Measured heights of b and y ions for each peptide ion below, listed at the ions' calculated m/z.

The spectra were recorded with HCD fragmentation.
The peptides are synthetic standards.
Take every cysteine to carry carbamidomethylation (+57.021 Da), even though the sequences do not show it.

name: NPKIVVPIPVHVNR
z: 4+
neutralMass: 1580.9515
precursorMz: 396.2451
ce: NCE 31
mz: [175.12, 212.10, 263.15, 276.68, 289.16, 311.19, 312.68, 340.20, 361.21, 388.23, 417.75, 453.28, 466.28, 525.29, 552.35, 624.36, 651.42, 721.41, 834.49]
intensity: [5, 3, 42, 1, 6, 8, 8, 11, 95, 19, 7, 29, 5, 44, 64, 13, 10, 100, 2]
label: ["y1", "b2", "y4++", "b5++", "y2", "y8+++", "y5++", "b3", "y6++", "y3", "y7++", "b4", "y8++", "y4", "b5", "y5", "b6", "y6", "y7"]

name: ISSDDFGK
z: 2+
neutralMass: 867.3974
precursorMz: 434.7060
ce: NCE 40
mz: [147.11, 201.12, 204.13, 351.20, 466.23, 581.26, 668.29, 755.32]
intensity: [27, 12, 100, 85, 30, 12, 21, 36]
label: ["y1", "b2", "y2", "y3", "y4", "y5", "y6", "y7"]

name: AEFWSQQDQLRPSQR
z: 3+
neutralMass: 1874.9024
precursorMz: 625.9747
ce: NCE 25
mz: [201.09, 348.16, 442.76, 487.26, 500.27, 534.23, 564.30, 621.27, 628.33, 671.84, 764.88, 838.42, 902.94]
intensity: [23, 12, 4, 2, 4, 4, 10, 2, 16, 100, 60, 39, 1]
label: ["b2", "b3", "y7++", "y4", "y8++", "b4", "y9++", "b5", "y10++", "y11++", "y12++", "y13++", "y14++"]

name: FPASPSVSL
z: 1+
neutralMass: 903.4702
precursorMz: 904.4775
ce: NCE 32
mz: [219.13, 245.13, 316.17, 318.20, 403.20, 405.23, 500.25, 502.29, 587.28, 589.32, 686.35, 757.41, 773.38]
intensity: [13, 21, 20, 9, 48, 4, 8, 100, 14, 21, 22, 15, 6]
label: ["y2", "b2", "b3", "y3", "b4", "y4", "b5", "y5", "b6", "y6", "b7", "y8", "b8"]

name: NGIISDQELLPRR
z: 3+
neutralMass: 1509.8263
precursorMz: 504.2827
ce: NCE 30
mz: [172.07, 175.12, 285.16, 327.72, 428.27, 456.27, 513.79, 557.30, 613.85, 670.39, 698.90]
intensity: [17, 4, 17, 2, 3, 19, 6, 48, 100, 10, 11]
label: ["b2", "y1", "b3", "y5++", "y3", "y7++", "y8++", "y9++", "y10++", "y11++", "y12++"]

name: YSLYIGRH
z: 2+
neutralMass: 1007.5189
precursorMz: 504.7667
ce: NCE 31
mz: [156.08, 251.10, 312.18, 323.18, 364.19, 369.20, 379.72, 423.24, 482.28, 527.25, 645.35, 758.43, 845.46, 853.46]
intensity: [100, 14, 3, 4, 5, 23, 8, 6, 31, 2, 41, 19, 14, 3]
label: ["y1", "b2", "y2", "y5++", "b3", "y3", "y6++", "y7++", "y4", "b4", "y5", "y6", "y7", "b7"]

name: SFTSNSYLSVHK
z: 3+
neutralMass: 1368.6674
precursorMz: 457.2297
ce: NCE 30
mz: [147.11, 235.11, 235.64, 284.17, 292.18, 336.16, 373.71, 383.24, 417.23, 470.27, 474.25, 517.77, 568.29, 583.36, 624.26, 641.82, 746.42, 833.45, 947.49, 1034.53]
intensity: [19, 42, 4, 66, 7, 7, 4, 18, 9, 97, 19, 27, 43, 100, 6, 2, 45, 49, 42, 12]
label: ["y1", "b2", "y4++", "y2", "y5++", "b3", "y6++", "y3", "y7++", "y4", "y8++", "y9++", "y10++", "y5", "b6", "y11++", "y6", "y7", "y8", "y9"]

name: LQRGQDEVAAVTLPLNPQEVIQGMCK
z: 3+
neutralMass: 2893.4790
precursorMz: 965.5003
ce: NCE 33
mz: [147.11, 242.15, 307.14, 398.25, 414.20, 463.74, 495.21, 499.26, 534.78, 583.33, 584.31, 595.29, 623.26, 634.83, 698.36, 736.35, 757.38, 827.40, 835.42, 926.47, 964.46, 966.02, 997.51, 1068.54, 1092.52, 1167.61, 1189.57, 1268.66, 1303.61, 1381.74, 1416.70, 1513.75, 1705.92]
intensity: [15, 24, 43, 11, 23, 29, 51, 65, 45, 10, 17, 28, 49, 16, 48, 60, 13, 59, 36, 54, 24, 21, 68, 95, 17, 22, 100, 28, 24, 49, 13, 65, 7]
label: ["y1", "b2", "y2", "b3", "b7++", "b8++", "y4", "b9++", "b10++", "b5", "b11++", "y10++", "y5", "b12++", "b6", "y6", "y13++", "b7", "y7", "b8", "y8", "b18++", "b9", "b10", "y9", "b11", "y10", "b12", "y11", "b13", "y12", "y13", "b16"]

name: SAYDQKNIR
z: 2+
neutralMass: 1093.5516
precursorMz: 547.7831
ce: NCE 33
mz: [159.08, 175.12, 288.20, 322.14, 329.70, 387.22, 402.25, 437.17, 460.73, 468.75, 504.27, 530.34, 658.40, 773.43, 807.36, 920.45, 936.49]
intensity: [27, 26, 10, 7, 12, 19, 32, 7, 5, 95, 26, 37, 68, 100, 3, 3, 63]
label: ["b2", "y1", "y2", "b3", "y5++", "y6++", "y3", "b4", "b8++", "y7++", "y8++", "y4", "y5", "y6", "b7", "b8", "y7"]

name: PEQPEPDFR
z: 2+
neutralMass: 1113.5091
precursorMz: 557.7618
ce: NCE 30
mz: [175.12, 227.10, 267.64, 322.19, 355.16, 380.68, 534.27, 581.26, 663.31, 760.36, 793.34, 888.42, 1017.46]
intensity: [7, 53, 3, 62, 47, 6, 25, 3, 6, 100, 5, 18, 11]
label: ["y1", "b2", "y4++", "y2", "b3", "y6++", "y4", "b5", "y5", "y6", "b7", "y7", "y8"]

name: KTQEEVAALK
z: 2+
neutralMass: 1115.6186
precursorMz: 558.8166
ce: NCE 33
mz: [147.11, 230.15, 260.20, 331.23, 393.70, 402.27, 487.25, 501.34, 616.29, 630.38, 715.36, 759.42, 786.40, 857.44, 887.48, 970.52, 988.53]
intensity: [64, 11, 36, 20, 4, 25, 4, 14, 9, 16, 22, 34, 33, 70, 50, 33, 100]
label: ["y1", "b2", "y2", "y3", "b7++", "y4", "b4", "y5", "b5", "y6", "b6", "y7", "b7", "b8", "y8", "b9", "y9"]

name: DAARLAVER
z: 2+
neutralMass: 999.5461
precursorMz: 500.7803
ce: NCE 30
mz: [175.12, 187.07, 258.11, 304.16, 372.23, 403.23, 407.75, 414.21, 443.27, 474.27, 527.29, 587.35, 598.33, 697.40, 826.44]
intensity: [33, 8, 2, 2, 1, 3, 3, 4, 100, 9, 1, 11, 4, 8, 16]
label: ["y1", "b2", "b3", "y2", "y6++", "y3", "y7++", "b4", "y8++", "y4", "b5", "y5", "b6", "b7", "b8"]

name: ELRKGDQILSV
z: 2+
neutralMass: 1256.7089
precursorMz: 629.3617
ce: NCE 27
mz: [118.09, 205.12, 243.13, 318.20, 399.24, 414.22, 470.76, 508.30, 527.31, 564.84, 570.82, 699.38, 827.44, 940.52, 1053.61]
intensity: [9, 52, 4, 17, 9, 9, 78, 87, 100, 13, 48, 22, 22, 52, 30]
label: ["y1", "y2", "b2", "y3", "b3", "b7++", "b8++", "y9++", "b9++", "y10++", "b10++", "b6", "b7", "b8", "b9"]